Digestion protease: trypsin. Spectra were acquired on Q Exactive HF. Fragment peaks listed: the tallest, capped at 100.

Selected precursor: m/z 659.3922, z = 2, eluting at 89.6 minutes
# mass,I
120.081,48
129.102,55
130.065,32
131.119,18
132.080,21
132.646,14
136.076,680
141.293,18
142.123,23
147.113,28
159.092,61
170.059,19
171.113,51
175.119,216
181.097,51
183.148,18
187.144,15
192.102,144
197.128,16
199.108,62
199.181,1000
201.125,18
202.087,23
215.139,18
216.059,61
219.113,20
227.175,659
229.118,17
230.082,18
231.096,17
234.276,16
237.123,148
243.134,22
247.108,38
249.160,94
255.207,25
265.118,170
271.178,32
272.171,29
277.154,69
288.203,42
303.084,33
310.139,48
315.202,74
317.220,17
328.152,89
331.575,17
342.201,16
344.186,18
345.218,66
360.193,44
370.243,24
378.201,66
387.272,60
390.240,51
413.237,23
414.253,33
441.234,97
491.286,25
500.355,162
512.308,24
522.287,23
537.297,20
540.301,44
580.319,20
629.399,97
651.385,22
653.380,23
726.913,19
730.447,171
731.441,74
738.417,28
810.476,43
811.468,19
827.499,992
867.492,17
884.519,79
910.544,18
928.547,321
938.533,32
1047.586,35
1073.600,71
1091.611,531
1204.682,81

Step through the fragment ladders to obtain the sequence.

The 2+ precursor ion, m/z 659.3922, has neutral mass 1316.770 Da.

Start at 19.018 (water plus a proton) and follow the y series from the C-terminus:
y1 175.119: +156.101 = R
y2 288.203: +113.084 = L/I
y3 387.272: +99.069 = V
y4 500.355: +113.083 = L/I
y5 629.399: +129.044 = E
y6 730.447: +101.048 = T
y7 827.499: +97.052 = P
y8 928.547: +101.048 = T
y9 1091.611: +163.064 = Y
From the final y ion to the whole peptide (MH+): 226.17 = maybe L/I + L/I

b ladder, read from the N-terminal end, beginning with a proton (1.007):
b2 227.175: +226.168 = maybe L/I + L/I
b3 390.240: +163.065 = Y
b4 491.286: +101.046 = T

From these steps alone: [gap 226.168]YTPTELVLR. L = Leu or Ile.

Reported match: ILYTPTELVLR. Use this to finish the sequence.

Gap 226.168 -> IL (226.168)
Whole peptide: calculated 1316.770 Da, measured 1316.770.

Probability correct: 99%
Peak annotations:
136.08,imm. Y
171.11,int(TP-CO)
175.12,y1
181.10,int(TP-H2O)
199.11,int(TP)
199.18,a2
215.14,int(EL-CO)
227.18,b2
231.10,int(TE)
237.12,int(YT-CO)
243.13,int(EL)
247.11,int(YT-H2O)
249.16,int(LY-CO)
265.12,int(YT)
271.18,y2-NH3
277.15,int(LY)
288.20,y2
310.14,int(PTE-H2O)
315.20,y5^2
328.15,int(PTE)
342.20,int(ELV)
360.19,int(LYT-H2O)
370.24,y3-NH3
378.20,int(LYT)
387.27,y3
390.24,b3
414.25,y7^2
441.23,int(PTEL)
491.29,b4
500.36,y4
540.30,int(PTELV)
629.40,y5
730.45,y6
810.48,y7-NH3
827.50,y7
910.54,y8-H2O
928.55,y8
1073.60,y9-H2O
1091.61,y9